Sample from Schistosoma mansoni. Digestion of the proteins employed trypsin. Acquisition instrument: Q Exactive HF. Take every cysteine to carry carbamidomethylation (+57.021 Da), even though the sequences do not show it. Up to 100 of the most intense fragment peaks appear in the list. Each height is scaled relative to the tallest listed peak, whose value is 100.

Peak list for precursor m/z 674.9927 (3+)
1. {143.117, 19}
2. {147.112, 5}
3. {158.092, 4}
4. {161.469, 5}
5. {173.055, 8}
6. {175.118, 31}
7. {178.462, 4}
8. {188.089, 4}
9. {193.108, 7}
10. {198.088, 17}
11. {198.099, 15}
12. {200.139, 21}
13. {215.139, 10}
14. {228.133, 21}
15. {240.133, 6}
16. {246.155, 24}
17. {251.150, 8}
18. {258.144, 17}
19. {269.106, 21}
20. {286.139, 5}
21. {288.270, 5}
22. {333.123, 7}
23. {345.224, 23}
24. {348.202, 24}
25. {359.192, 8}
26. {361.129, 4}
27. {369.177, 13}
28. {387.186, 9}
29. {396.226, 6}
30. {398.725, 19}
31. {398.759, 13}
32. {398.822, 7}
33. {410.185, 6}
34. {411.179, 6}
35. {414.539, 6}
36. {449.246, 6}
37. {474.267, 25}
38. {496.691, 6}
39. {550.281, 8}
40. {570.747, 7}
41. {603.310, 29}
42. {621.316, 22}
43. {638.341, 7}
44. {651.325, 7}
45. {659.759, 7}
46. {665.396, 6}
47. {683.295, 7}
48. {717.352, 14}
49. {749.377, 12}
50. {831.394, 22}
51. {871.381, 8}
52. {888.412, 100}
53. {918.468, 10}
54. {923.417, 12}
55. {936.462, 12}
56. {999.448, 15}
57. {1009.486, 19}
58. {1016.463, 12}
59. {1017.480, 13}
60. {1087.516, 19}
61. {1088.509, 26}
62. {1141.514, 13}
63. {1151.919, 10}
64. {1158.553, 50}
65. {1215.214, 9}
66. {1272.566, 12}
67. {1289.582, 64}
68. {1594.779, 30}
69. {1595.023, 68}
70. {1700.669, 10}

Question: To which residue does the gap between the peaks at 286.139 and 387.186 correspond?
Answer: The gap comes to 101.047. The residue that fits is threonine (T), residue mass 101.048.

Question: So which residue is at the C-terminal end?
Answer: Arginine, written R.

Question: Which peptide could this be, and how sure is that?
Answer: N[+0.9840]GLTPLHMAAQGNNEEVAR
Estimated confidence: 0.95
Not ruled out: none

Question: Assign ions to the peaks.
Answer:
  888.412 y8
  1289.582 y12
  1158.553 y11
  175.118 y1
  603.310 y5
  474.267 y4
  246.155 y2
  348.202 int(PLH)
  345.224 y3
  621.316 int(PLHMAA)
  831.394 y7
  269.106 int(HM)
  1087.516 y10
  258.144 a3
  999.448 y9-NH3
  717.352 y6
  1141.514 y11-NH3
  369.177 b4-H2O
  1272.566 y12-NH3
  936.462 b9
  1016.463 y9
  215.139 int(LT)
  387.186 b4
  251.150 int(LH)
  173.055 b2
  871.381 y8-NH3
  550.281 int(PLHMA)
  359.192 a4
  411.179 int(HMAA)
  286.139 b3
  158.092 y1-NH3